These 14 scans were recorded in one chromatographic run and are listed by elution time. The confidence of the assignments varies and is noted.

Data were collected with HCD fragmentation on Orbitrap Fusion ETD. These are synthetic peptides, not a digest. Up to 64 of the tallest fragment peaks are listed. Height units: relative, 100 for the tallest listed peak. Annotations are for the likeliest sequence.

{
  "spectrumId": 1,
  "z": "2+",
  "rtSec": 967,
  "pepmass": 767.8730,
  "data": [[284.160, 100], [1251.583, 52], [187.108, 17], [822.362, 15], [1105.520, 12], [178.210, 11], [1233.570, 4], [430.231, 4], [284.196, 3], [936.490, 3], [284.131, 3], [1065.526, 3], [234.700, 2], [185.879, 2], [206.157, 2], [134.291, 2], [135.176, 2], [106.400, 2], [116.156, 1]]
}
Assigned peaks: 187.108 -> y2, 284.160 -> y3, 1105.520 -> y11, 430.231 -> b4, 936.490 -> b9, 1065.526 -> b10, 1251.583 -> b12, 1233.570 -> b12-H2O
Likeliest peptide: KATEPPPSQEGEPPA, 90%

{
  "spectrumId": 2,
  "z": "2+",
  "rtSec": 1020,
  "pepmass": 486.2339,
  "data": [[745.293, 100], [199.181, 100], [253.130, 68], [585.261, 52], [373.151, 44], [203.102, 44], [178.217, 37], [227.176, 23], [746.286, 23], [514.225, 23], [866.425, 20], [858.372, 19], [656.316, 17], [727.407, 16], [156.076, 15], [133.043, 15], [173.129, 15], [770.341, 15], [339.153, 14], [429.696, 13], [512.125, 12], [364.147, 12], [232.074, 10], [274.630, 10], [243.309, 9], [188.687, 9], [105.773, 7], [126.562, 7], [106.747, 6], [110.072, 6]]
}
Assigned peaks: 156.076 -> y1, 253.130 -> y2, 514.225 -> y5, 585.261 -> y6, 745.293 -> y7, 373.151 -> y7 2+, 858.372 -> y8, 429.696 -> y8 2+, 227.176 -> b2, 364.147 -> y7-H2O 2+, 199.181 -> a2, 232.074 -> C[+57.0215]A internal, 110.072 -> H immonium, 133.043 -> C(cam) immonium
Likeliest peptide: ILC[+57.0215]ASSSPH, 75%

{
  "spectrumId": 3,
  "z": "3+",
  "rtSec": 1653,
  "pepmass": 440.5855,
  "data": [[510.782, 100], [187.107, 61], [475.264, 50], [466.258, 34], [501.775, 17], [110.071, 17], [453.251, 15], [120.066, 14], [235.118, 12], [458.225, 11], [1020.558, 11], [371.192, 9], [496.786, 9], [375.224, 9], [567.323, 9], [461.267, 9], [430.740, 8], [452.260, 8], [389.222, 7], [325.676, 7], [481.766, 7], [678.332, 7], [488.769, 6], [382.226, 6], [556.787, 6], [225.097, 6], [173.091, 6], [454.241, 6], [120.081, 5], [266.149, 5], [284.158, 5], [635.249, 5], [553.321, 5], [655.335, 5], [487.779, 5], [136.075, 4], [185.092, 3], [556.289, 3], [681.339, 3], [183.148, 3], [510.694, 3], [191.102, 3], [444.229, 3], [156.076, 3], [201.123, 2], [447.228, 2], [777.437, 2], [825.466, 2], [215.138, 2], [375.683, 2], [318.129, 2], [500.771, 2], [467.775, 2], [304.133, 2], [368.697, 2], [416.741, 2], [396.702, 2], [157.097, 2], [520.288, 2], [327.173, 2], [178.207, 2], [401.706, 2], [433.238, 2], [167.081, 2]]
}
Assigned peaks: 187.107 -> y2, 371.192 -> b3, 777.437 -> b6, 389.222 -> b6 2+, 475.264 -> b8 2+, 1020.558 -> b9, 510.782 -> b9 2+, 567.323 -> b10 2+, 430.740 -> b7-H2O 2+, 466.258 -> b8-H2O 2+, 501.775 -> b9-H2O 2+, 173.091 -> TA internal, 110.071 -> H immonium
Likeliest peptide: IQERLHTAALPA, 90%

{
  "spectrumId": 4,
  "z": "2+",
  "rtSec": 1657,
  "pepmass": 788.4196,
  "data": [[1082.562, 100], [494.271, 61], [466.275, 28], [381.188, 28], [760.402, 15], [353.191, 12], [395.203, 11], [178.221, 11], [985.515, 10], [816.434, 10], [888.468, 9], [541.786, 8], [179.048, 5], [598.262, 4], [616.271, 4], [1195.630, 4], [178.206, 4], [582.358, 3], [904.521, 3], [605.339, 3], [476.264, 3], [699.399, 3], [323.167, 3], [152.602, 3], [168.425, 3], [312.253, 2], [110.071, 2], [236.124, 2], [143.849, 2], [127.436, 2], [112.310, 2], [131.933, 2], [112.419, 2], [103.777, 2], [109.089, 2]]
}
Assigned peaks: 179.048 -> y1, 760.402 -> y7, 888.468 -> y9, 985.515 -> y10, 1082.562 -> y11, 541.786 -> y11 2+, 381.188 -> b4, 494.271 -> b5, 816.434 -> b9, 699.399 -> b15 2+, 476.264 -> b5-H2O, 353.191 -> a4, 466.275 -> a5, 395.203 -> SGHL internal, 582.358 -> PGKVSI internal, 110.071 -> H immonium
Likeliest peptide: VSGHLPPGAPGKVSIC[+57.0215], 90%

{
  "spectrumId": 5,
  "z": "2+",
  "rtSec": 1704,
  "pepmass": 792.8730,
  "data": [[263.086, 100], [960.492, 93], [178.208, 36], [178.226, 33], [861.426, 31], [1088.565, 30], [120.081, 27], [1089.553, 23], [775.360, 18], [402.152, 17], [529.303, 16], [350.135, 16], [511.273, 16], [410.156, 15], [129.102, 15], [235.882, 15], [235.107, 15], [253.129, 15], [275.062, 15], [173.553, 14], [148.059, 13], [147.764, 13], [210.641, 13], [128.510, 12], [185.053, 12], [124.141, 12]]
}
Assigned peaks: 148.059 -> y1, 263.086 -> y2, 410.156 -> y3, 529.303 -> b5, 861.426 -> b9, 960.492 -> b10, 1088.565 -> b11, 235.107 -> SF internal, 350.135 -> SFD internal, 120.081 -> F immonium
Likeliest peptide: KVSDVTSSGVQSFDE, 99%

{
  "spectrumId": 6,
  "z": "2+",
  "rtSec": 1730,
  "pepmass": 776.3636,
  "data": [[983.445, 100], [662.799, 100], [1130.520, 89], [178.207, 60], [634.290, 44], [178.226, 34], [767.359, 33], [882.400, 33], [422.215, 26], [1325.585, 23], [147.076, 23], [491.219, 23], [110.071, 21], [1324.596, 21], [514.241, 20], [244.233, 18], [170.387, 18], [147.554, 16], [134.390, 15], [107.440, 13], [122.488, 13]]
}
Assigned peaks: 882.400 -> y8, 983.445 -> y9, 1130.520 -> y10, 634.290 -> y11 2+, 1324.596 -> y12, 662.799 -> y12 2+, 422.215 -> b4, 767.359 -> precursor-H2O 2+, 110.071 -> H immonium
Likeliest peptide: NLGHFTSDTSSRMV, 90%

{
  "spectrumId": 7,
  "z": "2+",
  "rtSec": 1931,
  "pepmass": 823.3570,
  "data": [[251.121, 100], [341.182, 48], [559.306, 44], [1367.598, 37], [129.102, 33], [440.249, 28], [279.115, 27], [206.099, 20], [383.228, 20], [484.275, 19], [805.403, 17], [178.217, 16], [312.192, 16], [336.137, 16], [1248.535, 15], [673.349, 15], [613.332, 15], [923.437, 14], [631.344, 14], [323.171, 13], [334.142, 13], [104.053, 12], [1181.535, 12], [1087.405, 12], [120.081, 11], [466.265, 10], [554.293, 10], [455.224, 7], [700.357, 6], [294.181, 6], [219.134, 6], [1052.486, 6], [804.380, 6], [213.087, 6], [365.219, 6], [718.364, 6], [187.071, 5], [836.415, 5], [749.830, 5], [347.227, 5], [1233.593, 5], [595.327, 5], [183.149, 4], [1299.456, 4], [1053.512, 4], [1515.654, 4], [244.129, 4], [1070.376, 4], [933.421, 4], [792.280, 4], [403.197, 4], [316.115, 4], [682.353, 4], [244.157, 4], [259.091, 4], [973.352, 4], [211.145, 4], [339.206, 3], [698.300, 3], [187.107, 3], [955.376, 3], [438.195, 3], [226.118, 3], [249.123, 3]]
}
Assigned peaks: 219.134 -> y2, 347.227 -> y3, 559.306 -> y5, 673.349 -> y6, 836.415 -> y7, 923.437 -> y8, 1052.486 -> y9, 1181.535 -> y10, 1367.598 -> y12, 279.115 -> b2, 336.137 -> b3, 973.352 -> b8, 1087.405 -> b9, 792.280 -> b7-H2O, 1070.376 -> b9-NH3, 251.121 -> a2, 187.071 -> GE internal, 213.087 -> PD internal, 244.129 -> DK internal, 259.091 -> EE internal, 316.115 -> GEE internal, 334.142 -> FGE internal, 341.182 -> PDK internal, 440.249 -> PDKV internal, 455.224 -> NPDK internal, 104.053 -> M immonium, 120.081 -> F immonium
Likeliest peptide: MFGEEESYNPDKVT, 99%

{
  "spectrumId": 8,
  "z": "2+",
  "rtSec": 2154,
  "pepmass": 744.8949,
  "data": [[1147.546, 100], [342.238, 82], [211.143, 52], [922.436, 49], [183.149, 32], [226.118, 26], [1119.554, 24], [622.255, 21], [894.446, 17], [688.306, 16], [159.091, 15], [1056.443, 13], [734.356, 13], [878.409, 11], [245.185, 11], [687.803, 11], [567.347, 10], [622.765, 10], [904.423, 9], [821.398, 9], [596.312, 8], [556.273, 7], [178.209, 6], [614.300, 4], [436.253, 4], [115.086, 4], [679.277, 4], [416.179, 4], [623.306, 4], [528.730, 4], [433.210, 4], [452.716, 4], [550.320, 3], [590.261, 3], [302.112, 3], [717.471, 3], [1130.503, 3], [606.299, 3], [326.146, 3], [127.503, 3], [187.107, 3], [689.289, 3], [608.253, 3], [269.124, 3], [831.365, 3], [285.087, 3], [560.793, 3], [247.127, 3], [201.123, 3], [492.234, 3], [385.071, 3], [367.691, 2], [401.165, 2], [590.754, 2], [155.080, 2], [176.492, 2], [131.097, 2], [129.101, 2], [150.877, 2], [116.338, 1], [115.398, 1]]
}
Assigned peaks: 245.185 -> y2, 342.238 -> y3, 567.347 -> y5, 606.299 -> b6, 734.356 -> b8, 922.436 -> b10, 1147.546 -> b12, 550.320 -> y5-NH3, 904.423 -> b10-H2O, 452.716 -> b10-H2O 2+, 894.446 -> a10, 1119.554 -> a12, 183.149 -> PL-CO internal, 211.143 -> PL internal, 226.118 -> PQ internal, 436.253 -> PQPL internal
Likeliest peptide: SRFSGAGASTPQPLL, 90%

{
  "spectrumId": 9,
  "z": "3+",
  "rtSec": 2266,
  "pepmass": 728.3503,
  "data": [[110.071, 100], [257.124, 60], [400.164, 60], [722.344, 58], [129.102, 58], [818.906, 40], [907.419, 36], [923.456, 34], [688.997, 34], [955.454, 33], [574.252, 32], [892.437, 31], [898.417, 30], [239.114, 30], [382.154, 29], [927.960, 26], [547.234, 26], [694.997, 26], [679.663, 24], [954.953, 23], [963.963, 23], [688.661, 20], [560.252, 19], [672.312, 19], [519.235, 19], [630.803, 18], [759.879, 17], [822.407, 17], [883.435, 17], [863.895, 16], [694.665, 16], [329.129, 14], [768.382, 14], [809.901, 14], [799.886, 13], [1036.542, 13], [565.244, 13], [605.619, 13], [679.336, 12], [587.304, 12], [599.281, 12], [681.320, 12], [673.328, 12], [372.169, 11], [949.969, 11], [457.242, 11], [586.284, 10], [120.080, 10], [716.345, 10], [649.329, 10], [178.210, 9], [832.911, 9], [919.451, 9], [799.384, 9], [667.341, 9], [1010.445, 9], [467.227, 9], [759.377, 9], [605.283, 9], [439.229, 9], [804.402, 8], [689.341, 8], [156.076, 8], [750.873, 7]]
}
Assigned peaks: 257.124 -> y2, 457.242 -> y4, 586.284 -> y5, 822.407 -> y7, 923.456 -> y8, 1036.542 -> y9, 587.304 -> y10 2+, 768.382 -> y13 2+, 818.906 -> y14 2+, 892.437 -> y15 2+, 927.960 -> y16 2+, 329.129 -> b3, 400.164 -> b4, 547.234 -> b5, 1010.445 -> b9, 574.252 -> b10 2+, 630.803 -> b11 2+, 681.320 -> b12 2+, 799.384 -> b14 2+, 863.895 -> b15 2+, 907.419 -> b16 2+, 963.963 -> b17 2+, 239.114 -> y2-H2O, 439.229 -> y4-H2O, 804.402 -> y7-H2O, 759.377 -> y13-H2O 2+, 759.879 -> y13-NH3 2+, 809.901 -> y14-H2O 2+, 883.435 -> y15-H2O 2+, 919.451 -> y16-NH3 2+, 382.154 -> b4-H2O, 565.244 -> b10-H2O 2+, 672.312 -> b12-H2O 2+, 898.417 -> b16-H2O 2+, 954.953 -> b17-H2O 2+, 955.454 -> b17-NH3 2+, 372.169 -> a4, 519.235 -> a5, 722.344 -> precursor-H2O 3+, 467.227 -> TVHE internal, 110.071 -> H immonium, 120.080 -> F immonium, 799.886 -> b14 2+ isotope
Likeliest peptide: C[+39.9949]GKAFTQFSHLTVHESIHT, 70%

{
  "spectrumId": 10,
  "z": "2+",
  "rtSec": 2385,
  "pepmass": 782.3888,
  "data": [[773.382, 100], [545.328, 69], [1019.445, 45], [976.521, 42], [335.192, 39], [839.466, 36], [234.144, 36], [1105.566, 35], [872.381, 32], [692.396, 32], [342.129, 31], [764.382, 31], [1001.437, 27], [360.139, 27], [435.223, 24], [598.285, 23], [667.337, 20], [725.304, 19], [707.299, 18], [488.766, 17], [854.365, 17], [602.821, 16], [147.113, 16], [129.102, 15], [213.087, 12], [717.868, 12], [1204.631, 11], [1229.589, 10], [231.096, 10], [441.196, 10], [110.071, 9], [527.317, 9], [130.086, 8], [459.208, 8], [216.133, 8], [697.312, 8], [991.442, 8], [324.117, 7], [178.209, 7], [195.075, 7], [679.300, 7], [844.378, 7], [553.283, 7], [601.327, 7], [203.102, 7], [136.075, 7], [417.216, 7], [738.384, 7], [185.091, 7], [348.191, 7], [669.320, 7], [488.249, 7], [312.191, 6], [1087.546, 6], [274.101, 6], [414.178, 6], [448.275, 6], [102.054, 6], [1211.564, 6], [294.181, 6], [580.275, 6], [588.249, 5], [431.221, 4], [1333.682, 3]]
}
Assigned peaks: 147.113 -> y1, 234.144 -> y2, 335.192 -> y3, 448.275 -> y4, 545.328 -> y5, 692.396 -> y6, 839.466 -> y7, 976.521 -> y8, 488.766 -> y8 2+, 1105.566 -> y9, 553.283 -> y9 2+, 1204.631 -> y10, 602.821 -> y10 2+, 1333.682 -> y11, 667.337 -> y11 2+, 717.868 -> y12 2+, 231.096 -> b2, 360.139 -> b3, 459.208 -> b4, 588.249 -> b5, 725.304 -> b6, 872.381 -> b7, 1019.445 -> b8, 1229.589 -> b10, 129.102 -> y1-H2O, 130.086 -> y1-NH3, 216.133 -> y2-H2O, 527.317 -> y5-H2O, 1087.546 -> y9-H2O, 213.087 -> b2-H2O, 342.129 -> b3-H2O, 441.196 -> b4-H2O, 707.299 -> b6-H2O, 854.365 -> b7-H2O, 1001.437 -> b8-H2O, 1211.564 -> b10-H2O, 102.054 -> a1, 203.102 -> a2, 697.312 -> a6, 844.378 -> a7, 773.382 -> precursor-H2O 2+, 294.181 -> PLT-H2O internal, 312.191 -> PLT internal, 414.178 -> EHF internal, 110.071 -> H immonium
Likeliest peptide: ETEVEHFFPLTSK, 99%

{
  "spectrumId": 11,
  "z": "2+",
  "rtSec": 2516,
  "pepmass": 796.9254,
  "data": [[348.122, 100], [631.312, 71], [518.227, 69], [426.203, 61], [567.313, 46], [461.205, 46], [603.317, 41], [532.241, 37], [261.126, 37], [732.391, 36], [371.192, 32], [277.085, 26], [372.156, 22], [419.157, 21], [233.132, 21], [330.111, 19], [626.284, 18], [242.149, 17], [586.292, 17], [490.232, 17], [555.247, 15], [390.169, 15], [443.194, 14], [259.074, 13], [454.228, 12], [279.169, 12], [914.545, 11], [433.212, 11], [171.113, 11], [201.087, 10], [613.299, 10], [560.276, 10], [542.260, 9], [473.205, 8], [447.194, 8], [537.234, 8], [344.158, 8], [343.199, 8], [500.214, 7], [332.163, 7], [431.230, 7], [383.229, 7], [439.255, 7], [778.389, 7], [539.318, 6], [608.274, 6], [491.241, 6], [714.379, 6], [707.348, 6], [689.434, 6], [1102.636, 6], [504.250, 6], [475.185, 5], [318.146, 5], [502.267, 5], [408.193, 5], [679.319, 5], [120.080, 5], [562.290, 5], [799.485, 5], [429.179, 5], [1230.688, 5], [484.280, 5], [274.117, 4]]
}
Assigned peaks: 689.434 -> y6, 914.545 -> y8, 1102.636 -> y10, 1230.688 -> y12, 714.379 -> y15-H2O 2+, 274.117 -> b3-H2O, 473.205 -> b6-H2O, 120.080 -> F immonium
Likeliest peptide: FSGAGASTPQPLLLHP, 60%

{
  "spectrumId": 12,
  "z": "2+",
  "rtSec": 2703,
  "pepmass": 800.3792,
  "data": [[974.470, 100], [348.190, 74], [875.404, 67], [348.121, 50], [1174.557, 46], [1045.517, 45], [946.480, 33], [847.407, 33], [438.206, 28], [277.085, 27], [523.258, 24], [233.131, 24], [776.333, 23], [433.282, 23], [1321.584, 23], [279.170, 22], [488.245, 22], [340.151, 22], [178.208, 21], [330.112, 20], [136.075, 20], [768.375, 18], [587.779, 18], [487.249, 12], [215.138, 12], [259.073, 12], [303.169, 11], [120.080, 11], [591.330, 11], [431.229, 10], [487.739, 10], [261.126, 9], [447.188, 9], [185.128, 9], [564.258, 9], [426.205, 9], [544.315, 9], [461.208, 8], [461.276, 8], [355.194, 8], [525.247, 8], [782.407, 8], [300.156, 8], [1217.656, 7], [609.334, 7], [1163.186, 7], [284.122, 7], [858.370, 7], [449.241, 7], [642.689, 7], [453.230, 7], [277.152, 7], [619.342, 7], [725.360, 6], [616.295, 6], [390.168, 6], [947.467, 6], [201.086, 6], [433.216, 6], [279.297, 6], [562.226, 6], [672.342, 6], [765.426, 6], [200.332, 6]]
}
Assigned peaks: 279.170 -> y2, 426.205 -> y3, 776.333 -> b7, 875.404 -> b8, 438.206 -> b8 2+, 974.470 -> b9, 487.739 -> b9 2+, 1045.517 -> b10, 523.258 -> b10 2+, 1174.557 -> b11, 587.779 -> b11 2+, 1321.584 -> b12, 858.370 -> b8-NH3, 847.407 -> a8, 946.480 -> a9, 768.375 -> precursor-CH4SO 2+, 300.156 -> VAE internal, 330.112 -> AEM[+15.9949]-H2O internal, 348.121 -> AEM[+15.9949] internal, 390.168 -> EM[+15.9949]L internal, 447.188 -> VAEM[+15.9949] internal, 461.208 -> AEM[+15.9949]L internal, 120.080 -> F immonium
Likeliest peptide: MDRSSAQVVAEM[+15.9949]LF, 90%

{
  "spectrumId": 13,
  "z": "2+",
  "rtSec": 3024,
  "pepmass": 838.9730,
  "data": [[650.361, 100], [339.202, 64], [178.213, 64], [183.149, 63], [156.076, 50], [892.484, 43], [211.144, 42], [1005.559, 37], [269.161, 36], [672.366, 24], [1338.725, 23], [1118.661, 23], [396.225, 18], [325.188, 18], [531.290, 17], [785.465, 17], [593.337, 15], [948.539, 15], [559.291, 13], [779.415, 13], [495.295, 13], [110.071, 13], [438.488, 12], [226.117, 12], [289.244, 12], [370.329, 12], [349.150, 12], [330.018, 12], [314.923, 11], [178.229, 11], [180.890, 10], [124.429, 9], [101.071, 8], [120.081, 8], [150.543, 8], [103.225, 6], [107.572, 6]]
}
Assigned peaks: 779.415 -> y6, 892.484 -> y7, 1005.559 -> y8, 1118.661 -> y9, 559.291 -> b5, 672.366 -> b6, 785.465 -> b7, 120.081 -> F immonium
Likeliest peptide: SAWTILLLTENFLR, 50%

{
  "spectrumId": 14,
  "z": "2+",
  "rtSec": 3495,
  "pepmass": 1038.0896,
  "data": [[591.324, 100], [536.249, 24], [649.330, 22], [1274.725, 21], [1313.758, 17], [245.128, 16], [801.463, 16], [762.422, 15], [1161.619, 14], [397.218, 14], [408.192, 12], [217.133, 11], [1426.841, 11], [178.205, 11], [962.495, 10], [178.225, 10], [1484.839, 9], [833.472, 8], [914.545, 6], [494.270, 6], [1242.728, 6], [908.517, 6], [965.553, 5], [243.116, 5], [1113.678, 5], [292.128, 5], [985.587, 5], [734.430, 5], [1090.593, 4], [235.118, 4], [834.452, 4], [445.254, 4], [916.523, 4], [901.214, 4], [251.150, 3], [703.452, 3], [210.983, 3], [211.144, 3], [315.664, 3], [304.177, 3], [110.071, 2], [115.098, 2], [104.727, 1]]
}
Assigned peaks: 397.218 -> y3, 494.270 -> y4, 591.324 -> y5, 801.463 -> y7, 914.545 -> y8, 985.587 -> y9, 1113.678 -> y10, 1242.728 -> y11, 1313.758 -> y12, 1426.841 -> y13, 245.128 -> b2, 408.192 -> b3, 536.249 -> b4, 649.330 -> b5, 762.422 -> b6, 962.495 -> b8, 1090.593 -> b9, 1161.619 -> b10, 1274.725 -> b11, 1484.839 -> b13, 908.517 -> b16 2+, 217.133 -> a2, 211.144 -> LP internal, 235.118 -> PH internal, 251.150 -> HL internal, 292.128 -> YQ internal, 445.254 -> LPPH internal, 110.071 -> H immonium
Likeliest peptide: PFYQLLAEKALPLPPHLQ, 99%